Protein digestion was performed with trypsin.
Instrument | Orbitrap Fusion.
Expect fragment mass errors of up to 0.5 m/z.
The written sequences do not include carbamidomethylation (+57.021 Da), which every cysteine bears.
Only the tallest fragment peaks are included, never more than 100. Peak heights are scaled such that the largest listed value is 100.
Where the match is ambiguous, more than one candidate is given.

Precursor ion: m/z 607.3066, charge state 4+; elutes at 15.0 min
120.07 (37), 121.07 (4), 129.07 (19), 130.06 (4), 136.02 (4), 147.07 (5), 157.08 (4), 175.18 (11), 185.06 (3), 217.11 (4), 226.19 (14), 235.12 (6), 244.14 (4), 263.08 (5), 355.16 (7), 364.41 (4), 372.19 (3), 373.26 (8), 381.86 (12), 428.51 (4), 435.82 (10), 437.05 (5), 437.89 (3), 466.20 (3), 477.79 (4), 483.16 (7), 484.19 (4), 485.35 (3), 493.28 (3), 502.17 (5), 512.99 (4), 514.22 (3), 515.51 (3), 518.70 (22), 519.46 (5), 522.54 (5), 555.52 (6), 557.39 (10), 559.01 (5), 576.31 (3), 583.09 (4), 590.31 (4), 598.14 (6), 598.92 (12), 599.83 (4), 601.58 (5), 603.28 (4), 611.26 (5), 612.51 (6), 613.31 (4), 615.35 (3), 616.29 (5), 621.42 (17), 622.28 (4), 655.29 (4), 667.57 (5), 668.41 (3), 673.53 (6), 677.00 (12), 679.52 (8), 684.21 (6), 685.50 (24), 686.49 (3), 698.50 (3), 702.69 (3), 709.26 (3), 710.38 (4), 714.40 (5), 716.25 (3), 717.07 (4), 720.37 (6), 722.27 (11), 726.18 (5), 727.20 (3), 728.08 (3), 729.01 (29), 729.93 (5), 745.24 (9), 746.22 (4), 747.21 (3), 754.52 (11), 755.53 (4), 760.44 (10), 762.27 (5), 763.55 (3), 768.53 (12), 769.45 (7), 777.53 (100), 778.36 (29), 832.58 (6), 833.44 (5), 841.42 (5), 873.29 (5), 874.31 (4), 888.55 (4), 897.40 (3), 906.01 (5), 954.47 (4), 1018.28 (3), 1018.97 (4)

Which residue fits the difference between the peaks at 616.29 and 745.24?
A residue mass of 129.04, that of glutamate (E), matches the observed gap of 128.95.

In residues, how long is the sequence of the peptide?
It has 20 residues.

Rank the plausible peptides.
FDKPQEQPSQQQDRPLSLER
P(correct): 0.99

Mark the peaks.
y1 (175.18) | y6 (714.40) | y7^2+ (435.82) | y9^2+ (557.39) | y10^2+ (621.42) | y11^2+ (685.50) | y12^2+ (729.01) | y13^2+ (777.53) | y13^3+ (518.70) | y17^3+ (679.52) | y18^3+ (722.27) | y19^3+ (760.44) | b2 (263.08) | b5 (616.29) | b6 (745.24) | y13-H2O^2+ (768.53) | a2 (235.12) | imm F (120.07) | b6 iso1 (746.22)

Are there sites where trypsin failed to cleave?
Missed cleavages: none.